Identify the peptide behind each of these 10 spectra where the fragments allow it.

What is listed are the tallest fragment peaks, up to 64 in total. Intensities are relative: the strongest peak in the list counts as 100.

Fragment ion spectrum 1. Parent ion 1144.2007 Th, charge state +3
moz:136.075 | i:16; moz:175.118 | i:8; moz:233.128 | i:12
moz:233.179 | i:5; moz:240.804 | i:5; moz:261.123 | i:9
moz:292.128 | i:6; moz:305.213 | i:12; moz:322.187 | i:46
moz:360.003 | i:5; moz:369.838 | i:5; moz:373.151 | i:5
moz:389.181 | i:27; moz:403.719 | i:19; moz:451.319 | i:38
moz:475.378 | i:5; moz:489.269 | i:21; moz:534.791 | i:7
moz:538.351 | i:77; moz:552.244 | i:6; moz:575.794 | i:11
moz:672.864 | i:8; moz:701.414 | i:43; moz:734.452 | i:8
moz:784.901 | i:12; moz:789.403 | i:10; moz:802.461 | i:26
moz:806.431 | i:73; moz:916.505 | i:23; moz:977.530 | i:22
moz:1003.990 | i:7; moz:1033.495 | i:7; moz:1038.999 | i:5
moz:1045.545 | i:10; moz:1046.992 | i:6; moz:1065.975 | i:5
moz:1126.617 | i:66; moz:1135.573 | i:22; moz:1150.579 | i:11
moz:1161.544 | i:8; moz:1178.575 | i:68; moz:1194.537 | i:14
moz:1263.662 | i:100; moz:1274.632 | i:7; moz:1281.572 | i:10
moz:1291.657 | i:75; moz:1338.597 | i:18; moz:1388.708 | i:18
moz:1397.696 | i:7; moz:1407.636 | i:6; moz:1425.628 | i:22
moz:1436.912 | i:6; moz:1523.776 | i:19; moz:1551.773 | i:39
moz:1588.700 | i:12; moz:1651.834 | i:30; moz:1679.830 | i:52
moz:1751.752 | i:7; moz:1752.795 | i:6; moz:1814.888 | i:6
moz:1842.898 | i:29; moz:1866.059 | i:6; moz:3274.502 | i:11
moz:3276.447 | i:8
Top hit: [+304.2071]-TREDGPW[+31.9898]IPYQYYSGSC[+45.9877]ENTYSK[+304.2071] [40%]
Fragment annotation:
ion	m/z
imm. Y	136.075
internal PY-CO	233.128
internal PY	261.123
internal YQ	292.128
cleaved tag	305.213
internal GPW[+31.9898]	373.151
internal PYQ	389.181
b_4 2+	403.719
y_1	451.319
y_2	538.351
internal PYQY	552.244
y_3	701.414
b_4-NH3	789.403
y_4	802.461
b_4	806.431
y_5	916.505
y_6	1045.545
b_14 2+	1046.992
a_7	1150.579
b_7-NH3	1161.544
b_7	1178.575
y_7	1194.537
a_8	1263.662
b_8-NH3	1274.632
y_8	1281.572
b_8	1291.657
y_9	1338.597
b_9	1388.708
y_10	1425.628
a_10	1523.776
b_10	1551.773
y_11	1588.700
a_11	1651.834
b_11	1679.830
y_12	1751.752
a_12	1814.888
b_12	1842.898

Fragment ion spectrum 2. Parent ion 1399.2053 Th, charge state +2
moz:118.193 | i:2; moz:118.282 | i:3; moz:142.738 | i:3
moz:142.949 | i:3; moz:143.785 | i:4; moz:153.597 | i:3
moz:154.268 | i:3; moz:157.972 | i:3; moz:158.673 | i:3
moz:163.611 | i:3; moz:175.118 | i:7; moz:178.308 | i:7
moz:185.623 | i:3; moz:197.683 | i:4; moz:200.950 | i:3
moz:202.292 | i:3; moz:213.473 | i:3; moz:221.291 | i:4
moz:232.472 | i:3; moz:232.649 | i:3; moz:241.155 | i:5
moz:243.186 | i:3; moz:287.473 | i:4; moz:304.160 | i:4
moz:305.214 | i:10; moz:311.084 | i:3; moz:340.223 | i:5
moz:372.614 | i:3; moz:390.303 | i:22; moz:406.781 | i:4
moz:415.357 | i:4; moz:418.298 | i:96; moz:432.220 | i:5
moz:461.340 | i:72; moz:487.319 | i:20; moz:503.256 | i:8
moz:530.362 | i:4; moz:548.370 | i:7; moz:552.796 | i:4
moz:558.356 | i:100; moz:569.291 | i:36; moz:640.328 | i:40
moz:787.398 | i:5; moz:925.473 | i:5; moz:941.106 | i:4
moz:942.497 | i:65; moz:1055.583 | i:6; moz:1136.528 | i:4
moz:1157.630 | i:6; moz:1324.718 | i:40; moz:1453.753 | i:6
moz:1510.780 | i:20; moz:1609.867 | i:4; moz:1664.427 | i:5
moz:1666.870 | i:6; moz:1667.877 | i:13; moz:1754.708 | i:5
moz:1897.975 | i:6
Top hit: [+304.2071]-IC[+47.9847]AFNTEGVGEPATIPGSVVAQER [40%]
Fragment annotation:
ion	m/z
y_1	175.118
y_2	304.160
cleaved tag	305.214
a_1	390.303
b_1	418.298
y_3	432.220
y_4	503.256
b_2	569.291
b_3	640.328
b_4	787.398
y_9-NH3	925.473
y_9	942.497
y_10	1055.583
y_13	1324.718
y_14	1453.753
y_15	1510.780
y_17	1666.870

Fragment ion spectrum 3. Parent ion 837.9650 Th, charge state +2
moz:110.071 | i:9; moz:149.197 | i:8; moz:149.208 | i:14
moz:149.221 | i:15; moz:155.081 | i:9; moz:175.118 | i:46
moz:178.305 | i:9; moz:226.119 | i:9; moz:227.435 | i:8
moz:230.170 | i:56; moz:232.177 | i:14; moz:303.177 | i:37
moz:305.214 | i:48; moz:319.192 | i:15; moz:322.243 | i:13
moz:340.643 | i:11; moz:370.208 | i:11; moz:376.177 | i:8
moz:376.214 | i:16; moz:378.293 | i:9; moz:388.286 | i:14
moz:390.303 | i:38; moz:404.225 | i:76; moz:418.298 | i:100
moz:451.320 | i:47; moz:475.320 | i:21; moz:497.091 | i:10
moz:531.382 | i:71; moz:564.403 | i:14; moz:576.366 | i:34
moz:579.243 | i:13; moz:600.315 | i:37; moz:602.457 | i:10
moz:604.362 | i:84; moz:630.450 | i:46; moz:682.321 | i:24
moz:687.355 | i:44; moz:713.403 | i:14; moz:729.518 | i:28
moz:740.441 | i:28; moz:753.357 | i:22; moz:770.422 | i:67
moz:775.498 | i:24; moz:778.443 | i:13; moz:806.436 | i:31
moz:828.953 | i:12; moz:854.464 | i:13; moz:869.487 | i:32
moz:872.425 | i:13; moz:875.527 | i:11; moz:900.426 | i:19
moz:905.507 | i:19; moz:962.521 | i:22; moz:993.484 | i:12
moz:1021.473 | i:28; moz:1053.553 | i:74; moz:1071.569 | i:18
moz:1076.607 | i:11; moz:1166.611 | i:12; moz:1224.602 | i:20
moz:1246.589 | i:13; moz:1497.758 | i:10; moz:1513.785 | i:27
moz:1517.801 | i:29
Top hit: [+304.2071]-LGEW[+15.9949]VGLC[+45.9877]K[+304.2071] [40%]
Fragment annotation:
ion	m/z
cleaved tag	305.214
a_1	390.303
b_1	418.298
y_1	451.320
b_2	475.320
a_3	576.366
y_2	600.315
b_3	604.362
y_3	713.403
y_4	770.422
a_4	778.443
b_4	806.436
parent-H2O 2+	828.953
y_5	869.487
b_5	905.507
b_6	962.521
y_6	1071.569
b_8	1224.602

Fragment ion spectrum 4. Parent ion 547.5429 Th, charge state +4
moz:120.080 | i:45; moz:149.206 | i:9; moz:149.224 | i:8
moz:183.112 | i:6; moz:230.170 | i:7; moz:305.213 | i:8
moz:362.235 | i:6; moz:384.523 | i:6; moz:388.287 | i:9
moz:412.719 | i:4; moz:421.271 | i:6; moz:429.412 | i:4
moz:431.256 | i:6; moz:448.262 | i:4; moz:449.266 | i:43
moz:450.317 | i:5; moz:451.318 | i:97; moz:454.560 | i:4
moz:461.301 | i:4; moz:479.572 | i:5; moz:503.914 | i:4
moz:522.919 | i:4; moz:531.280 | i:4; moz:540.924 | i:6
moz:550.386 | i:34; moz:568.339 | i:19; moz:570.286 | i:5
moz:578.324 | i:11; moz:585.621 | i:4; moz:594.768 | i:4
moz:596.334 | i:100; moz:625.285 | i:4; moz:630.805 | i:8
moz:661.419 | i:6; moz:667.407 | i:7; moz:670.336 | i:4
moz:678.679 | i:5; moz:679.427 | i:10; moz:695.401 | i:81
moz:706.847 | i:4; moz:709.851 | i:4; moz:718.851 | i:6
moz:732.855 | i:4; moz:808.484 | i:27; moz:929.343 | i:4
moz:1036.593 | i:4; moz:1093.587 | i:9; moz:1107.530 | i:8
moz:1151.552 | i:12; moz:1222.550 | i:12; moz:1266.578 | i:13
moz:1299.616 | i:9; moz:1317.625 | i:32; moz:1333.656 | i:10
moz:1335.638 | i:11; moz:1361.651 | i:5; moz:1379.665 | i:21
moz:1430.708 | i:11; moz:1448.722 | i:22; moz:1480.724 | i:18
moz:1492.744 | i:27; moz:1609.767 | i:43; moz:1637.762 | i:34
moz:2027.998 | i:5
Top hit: [+304.2071]-GSFVLLDGETFEVK[+304.2071] with a calcium ion in place of two protons (+37.947 Da); the site is not settled [90%]
Fragment annotation:
ion	m/z
imm. F	120.080
cleaved tag	305.213
b_1	362.235
a_2	421.271
b_2-H2O	431.256
b_2	449.266
y_1	451.318
y_2	550.386
a_3	568.339
b_3-H2O	578.324
b_3	596.334
y_8-NH3 2+	625.285
y_3-H2O	661.419
a_4	667.407
y_3	679.427
b_4	695.401
b_5	808.484
b_7	1036.593
y_7	1151.552
y_8	1266.578
a_10	1333.656
b_10	1361.651
y_9	1379.665
y_10	1492.744
a_12	1609.767
b_12	1637.762

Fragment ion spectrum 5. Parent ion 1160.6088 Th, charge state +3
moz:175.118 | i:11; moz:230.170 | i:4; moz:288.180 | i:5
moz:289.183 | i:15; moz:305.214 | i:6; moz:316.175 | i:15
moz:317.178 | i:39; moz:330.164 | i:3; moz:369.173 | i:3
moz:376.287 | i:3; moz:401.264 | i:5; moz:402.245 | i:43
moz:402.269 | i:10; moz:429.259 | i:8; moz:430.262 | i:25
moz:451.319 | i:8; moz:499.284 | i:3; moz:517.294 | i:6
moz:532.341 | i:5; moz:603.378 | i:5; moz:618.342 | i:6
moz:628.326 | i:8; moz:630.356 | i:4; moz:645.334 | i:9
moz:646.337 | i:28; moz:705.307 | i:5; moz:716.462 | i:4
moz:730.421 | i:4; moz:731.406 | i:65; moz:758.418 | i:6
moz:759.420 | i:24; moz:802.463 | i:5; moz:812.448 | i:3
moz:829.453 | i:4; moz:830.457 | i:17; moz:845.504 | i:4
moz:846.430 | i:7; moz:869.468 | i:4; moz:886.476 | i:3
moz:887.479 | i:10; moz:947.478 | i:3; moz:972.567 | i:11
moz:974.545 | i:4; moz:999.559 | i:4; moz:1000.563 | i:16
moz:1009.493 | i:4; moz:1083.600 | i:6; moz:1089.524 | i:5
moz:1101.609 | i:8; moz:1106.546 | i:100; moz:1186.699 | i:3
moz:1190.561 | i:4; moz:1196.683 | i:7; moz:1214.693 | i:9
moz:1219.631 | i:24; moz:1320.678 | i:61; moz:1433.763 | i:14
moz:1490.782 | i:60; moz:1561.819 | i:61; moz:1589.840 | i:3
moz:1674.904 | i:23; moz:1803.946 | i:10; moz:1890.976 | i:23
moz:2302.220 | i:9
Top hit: [+304.2071]-VQALEEANNDLENK[+304.2071]IQDW[+31.9898]YDK[+304.2071] [40%]
Fragment annotation:
ion	m/z
cleaved tag	305.214
a_1	376.287
y_1	451.319
b_2	532.341
b_3	603.378
b_4	716.462
b_5	845.504
y_4	947.478
b_6	974.545
y_6	1190.561

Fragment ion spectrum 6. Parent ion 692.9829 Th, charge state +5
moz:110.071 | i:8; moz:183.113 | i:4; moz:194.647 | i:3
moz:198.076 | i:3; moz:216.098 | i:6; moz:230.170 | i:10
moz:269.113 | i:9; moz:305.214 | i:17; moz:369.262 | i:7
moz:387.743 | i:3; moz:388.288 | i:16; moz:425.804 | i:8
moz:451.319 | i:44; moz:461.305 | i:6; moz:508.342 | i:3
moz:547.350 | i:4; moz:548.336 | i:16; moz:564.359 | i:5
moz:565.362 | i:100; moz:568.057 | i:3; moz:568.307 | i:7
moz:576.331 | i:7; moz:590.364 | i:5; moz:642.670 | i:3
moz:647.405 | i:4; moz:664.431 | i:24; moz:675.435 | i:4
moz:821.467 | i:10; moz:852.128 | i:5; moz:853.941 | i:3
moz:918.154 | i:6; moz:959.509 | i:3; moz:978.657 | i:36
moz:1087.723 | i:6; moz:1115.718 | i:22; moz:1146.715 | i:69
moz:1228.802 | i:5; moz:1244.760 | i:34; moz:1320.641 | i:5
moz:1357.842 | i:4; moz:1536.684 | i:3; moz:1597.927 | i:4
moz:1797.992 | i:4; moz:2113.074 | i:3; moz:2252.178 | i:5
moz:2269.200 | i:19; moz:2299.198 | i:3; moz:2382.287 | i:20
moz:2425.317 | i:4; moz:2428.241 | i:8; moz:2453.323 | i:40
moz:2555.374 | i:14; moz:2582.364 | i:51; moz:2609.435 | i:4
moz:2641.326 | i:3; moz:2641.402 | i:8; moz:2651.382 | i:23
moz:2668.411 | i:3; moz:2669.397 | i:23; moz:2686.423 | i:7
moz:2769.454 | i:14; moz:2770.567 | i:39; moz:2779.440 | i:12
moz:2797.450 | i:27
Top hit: [+304.2071]-K[+304.2071]IQHELE[-18.0106]EAEERADIAESQVNK[+304.2071] [25%]; alternatively [+304.2071]-K[+304.2071]LQHELE[-18.0106]EAEERADIAESQVNK[+304.2071] [25%]; alternatively [+304.2071]-K[+304.2071]IQHELEE[-18.0106]AEERADIAESQVNK[+304.2071] [25%]; alternatively [+304.2071]-K[+304.2071]IQHELEEAE[-18.0106]ERADIAESQVNK[+304.2071] [5%]
Fragment annotation for the leading candidate:
ion	m/z
imm. H	110.071
internal SQ	216.098
cleaved tag	305.214
b_1 2+	369.262
b_2 2+	425.804
y_1	451.319
y_2-H2O	547.350
y_2-NH3	548.336
y_2	565.362
y_3-NH3	647.405
y_3	664.431
b_3	978.657
a_4	1087.723
b_4	1115.718
b_5	1244.760
b_6	1357.842
b_8	1597.927
b_10	1797.992
b_14-NH3	2252.178
b_14	2269.200
b_15	2382.287
a_16	2425.317
b_16	2453.323
b_17	2582.364
a_18	2641.402
b_18-H2O	2651.382
b_18	2669.397
a_19	2769.454
b_19-H2O	2779.440
b_19	2797.450

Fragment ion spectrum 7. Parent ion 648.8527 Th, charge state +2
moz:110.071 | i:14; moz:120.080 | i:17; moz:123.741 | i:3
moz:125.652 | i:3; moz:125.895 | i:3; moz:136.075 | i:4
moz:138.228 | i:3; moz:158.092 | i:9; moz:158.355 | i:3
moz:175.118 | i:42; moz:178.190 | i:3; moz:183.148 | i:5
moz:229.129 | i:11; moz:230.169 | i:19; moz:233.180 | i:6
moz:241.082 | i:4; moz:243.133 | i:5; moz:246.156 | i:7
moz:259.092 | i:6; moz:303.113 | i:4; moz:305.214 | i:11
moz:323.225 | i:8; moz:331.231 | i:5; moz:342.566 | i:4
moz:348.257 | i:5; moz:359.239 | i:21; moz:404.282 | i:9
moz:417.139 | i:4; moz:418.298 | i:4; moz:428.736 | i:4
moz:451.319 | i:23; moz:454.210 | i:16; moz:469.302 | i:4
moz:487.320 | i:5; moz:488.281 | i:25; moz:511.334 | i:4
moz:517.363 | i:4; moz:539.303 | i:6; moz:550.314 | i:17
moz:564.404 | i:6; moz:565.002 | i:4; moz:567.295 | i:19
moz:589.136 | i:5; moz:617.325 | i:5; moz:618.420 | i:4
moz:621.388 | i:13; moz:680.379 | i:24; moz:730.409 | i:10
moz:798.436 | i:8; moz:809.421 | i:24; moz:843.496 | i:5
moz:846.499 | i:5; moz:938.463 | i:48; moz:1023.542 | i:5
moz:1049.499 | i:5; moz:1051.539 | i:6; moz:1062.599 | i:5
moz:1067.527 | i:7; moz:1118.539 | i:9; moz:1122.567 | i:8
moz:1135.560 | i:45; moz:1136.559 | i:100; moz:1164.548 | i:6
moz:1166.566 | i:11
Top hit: [+304.2071]-C[+45.9877]IIEEIAR [90%]
Species: Mus musculus
Fragment annotation:
ion	m/z
y_1-NH3	158.092
y_1	175.118
y_2-NH3	229.129
y_2	246.156
cleaved tag	305.214
y_3	359.239
b_1	454.210
y_4	488.281
a_2	539.303
b_2	567.295
y_5	617.325
b_3	680.379
y_6	730.409
b_4	809.421
y_7	843.496
b_5	938.463
b_6	1051.539

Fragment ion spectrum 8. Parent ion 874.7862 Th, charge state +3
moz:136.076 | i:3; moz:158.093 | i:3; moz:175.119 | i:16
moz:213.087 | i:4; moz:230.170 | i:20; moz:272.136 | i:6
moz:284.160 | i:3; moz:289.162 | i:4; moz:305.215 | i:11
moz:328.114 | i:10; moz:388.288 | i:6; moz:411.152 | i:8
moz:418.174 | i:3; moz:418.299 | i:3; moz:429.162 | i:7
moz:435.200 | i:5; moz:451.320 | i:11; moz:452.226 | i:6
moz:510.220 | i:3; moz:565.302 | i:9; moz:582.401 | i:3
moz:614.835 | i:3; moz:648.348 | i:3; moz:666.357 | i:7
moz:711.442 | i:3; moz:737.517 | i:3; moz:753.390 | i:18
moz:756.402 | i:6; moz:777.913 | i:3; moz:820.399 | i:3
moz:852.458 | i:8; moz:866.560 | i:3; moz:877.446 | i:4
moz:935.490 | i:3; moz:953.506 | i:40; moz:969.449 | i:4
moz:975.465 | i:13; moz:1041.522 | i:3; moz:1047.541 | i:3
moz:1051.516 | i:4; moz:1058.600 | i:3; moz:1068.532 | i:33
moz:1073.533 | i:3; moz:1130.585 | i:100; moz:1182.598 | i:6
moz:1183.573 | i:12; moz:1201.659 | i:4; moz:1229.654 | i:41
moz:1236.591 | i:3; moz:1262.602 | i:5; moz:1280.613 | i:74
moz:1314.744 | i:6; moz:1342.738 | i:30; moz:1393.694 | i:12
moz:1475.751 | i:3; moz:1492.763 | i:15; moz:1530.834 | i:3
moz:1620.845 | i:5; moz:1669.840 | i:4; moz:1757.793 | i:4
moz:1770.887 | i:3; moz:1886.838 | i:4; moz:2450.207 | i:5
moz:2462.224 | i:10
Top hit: [+304.2071]-K[+304.2071]EC[+45.9877]DVLPDDTVSTLYNR [90%]
Species: Mus musculus
Fragment annotation:
ion	m/z
imm. Y	136.076
y_1-NH3	158.093
y_1	175.119
internal PD	213.087
y_2-NH3	272.136
y_2	289.162
cleaved tag	305.215
internal PDD	328.114
internal PDDT	429.162
y_3-NH3	435.200
y_3	452.226
y_5-H2O	648.348
y_5	666.357
b_1	737.517
y_6	753.390
b_8 2+	777.913
y_7	852.458
b_2	866.560
b_11 2+	935.490
y_8	953.506
y_9-NH3	1051.516
y_9	1068.532
b_4	1130.585
a_5	1201.659
b_5	1229.654
y_11-H2O	1262.602
y_11	1280.613
a_6	1314.744
b_6	1342.738
y_12	1393.694
y_13-NH3	1475.751
y_13	1492.763
b_9	1669.840
b_10	1770.887

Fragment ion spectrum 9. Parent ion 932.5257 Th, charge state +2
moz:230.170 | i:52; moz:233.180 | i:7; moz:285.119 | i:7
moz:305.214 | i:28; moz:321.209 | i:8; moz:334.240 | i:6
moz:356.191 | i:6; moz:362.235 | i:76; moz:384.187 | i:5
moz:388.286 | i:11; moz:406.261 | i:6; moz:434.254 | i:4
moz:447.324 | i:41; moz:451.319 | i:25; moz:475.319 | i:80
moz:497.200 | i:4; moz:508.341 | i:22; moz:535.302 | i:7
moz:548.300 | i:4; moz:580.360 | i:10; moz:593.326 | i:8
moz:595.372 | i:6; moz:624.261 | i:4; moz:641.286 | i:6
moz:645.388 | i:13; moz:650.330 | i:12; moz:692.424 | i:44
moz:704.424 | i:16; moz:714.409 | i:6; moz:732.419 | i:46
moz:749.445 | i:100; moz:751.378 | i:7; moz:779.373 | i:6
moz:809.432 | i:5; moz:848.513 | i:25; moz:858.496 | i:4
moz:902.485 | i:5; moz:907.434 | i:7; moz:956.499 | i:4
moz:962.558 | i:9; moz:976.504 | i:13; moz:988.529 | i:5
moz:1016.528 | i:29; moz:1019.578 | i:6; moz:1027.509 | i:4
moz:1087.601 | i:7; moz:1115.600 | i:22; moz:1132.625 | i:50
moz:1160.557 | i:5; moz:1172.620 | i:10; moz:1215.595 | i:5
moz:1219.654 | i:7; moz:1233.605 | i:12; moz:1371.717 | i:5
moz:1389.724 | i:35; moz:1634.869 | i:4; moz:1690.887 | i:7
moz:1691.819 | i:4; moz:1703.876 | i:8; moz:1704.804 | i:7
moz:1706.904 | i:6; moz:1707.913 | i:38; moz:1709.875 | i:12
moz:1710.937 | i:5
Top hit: [+304.2071]-GLP[+15.9949]GSP[+15.9949]GNVGPSGK[+304.2071] [75%]
Fragment annotation:
ion	m/z
internal P[+15.9949]GN	285.119
cleaved tag	305.214
a_1	334.240
b_1	362.235
internal P[+15.9949]GNV	384.187
a_2	447.324
y_1	451.319
b_2	475.319
y_2	508.341
y_3	595.372
b_4	645.388
y_4	692.424
a_5	704.424
b_5-H2O	714.409
b_5	732.419
y_5	749.445
y_6	848.513
b_7	902.485
y_7	962.558
a_8	988.529
b_8	1016.528
y_8	1019.578
a_9	1087.601
b_9	1115.600
y_9	1132.625
b_10	1172.620
y_10	1219.654
y_12-H2O	1371.717
y_12	1389.724

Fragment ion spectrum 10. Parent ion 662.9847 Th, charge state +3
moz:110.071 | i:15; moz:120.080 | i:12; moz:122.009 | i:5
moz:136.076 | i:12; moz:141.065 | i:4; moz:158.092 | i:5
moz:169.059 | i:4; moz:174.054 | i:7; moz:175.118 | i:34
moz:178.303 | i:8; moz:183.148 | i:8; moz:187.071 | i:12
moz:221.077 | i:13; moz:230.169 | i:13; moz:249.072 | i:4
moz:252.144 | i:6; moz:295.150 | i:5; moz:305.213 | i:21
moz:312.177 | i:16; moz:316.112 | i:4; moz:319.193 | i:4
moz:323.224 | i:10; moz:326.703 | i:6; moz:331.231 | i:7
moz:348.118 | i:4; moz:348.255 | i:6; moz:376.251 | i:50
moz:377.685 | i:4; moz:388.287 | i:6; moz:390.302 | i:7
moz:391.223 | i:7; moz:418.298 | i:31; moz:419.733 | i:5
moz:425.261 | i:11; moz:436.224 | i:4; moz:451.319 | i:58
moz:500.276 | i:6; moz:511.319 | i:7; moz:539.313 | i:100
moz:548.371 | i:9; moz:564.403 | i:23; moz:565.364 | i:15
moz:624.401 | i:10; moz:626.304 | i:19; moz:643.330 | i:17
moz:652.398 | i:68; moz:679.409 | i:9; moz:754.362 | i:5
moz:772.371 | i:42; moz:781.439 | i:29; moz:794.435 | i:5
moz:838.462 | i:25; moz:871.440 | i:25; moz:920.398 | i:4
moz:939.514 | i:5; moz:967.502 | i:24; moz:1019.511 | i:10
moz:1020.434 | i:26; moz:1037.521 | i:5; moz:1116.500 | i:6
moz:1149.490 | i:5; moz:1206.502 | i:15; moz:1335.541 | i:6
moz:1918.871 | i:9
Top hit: [+304.2071]-AYLEGEC[+45.9877]VEW[+31.9898]LHR [40%]
Fragment annotation:
ion	m/z
imm. H	110.071
imm. Y	136.076
y_1-NH3	158.092
internal EG-H2O	169.059
y_1	175.118
internal EG	187.071
internal C[+45.9877]V-CO	221.077
internal C[+45.9877]V	249.072
y_2-NH3	295.150
cleaved tag	305.213
y_2	312.177
internal EGE	316.112
internal EW[+31.9898]	348.118
a_1	348.255
b_1	376.251
y_5-H2O 2+	377.685
y_3	425.261
y_6 2+	436.224
a_2	511.319
b_2	539.313
a_3	624.401
y_4-NH3	626.304
y_4	643.330
b_3	652.398
y_5-H2O	754.362
y_5	772.371
b_4	781.439
b_5	838.462
y_6	871.440
a_6	939.514
b_6	967.502
y_7	1020.434
b_7	1116.500
y_9	1206.502
y_10	1335.541

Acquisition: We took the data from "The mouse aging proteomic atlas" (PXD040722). Sample origin: Mus musculus. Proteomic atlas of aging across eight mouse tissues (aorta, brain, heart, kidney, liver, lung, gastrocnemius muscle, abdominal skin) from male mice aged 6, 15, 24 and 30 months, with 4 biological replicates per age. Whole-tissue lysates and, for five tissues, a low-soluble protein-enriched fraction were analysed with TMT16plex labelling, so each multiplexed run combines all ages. The protease used was trypsin. Instrument of acquisition: Orbitrap Fusion Lumos.